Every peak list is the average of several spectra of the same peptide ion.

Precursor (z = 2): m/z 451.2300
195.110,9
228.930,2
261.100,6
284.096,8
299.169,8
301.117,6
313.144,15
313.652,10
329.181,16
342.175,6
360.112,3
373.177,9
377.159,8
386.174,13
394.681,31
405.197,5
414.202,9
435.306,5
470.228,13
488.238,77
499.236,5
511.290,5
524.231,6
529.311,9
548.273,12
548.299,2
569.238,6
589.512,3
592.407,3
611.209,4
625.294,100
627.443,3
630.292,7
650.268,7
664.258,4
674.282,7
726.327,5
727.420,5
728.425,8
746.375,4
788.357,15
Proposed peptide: LYHESPR
Conf.: high, 98%
Calculated mass: 900.4454 Da; Share of listed intensity explained: 52%; Bond coverage: 3 of 6; Order not shown by the fragments: E4-R7
Ions assigned: y4 488.24; y5 625.29; y6 788.36; y6++ 394.68; b3 414.20; y3-NH3 342.18; y4-H2O 470.23

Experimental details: organism=Zea mays. Dissociation method: CID.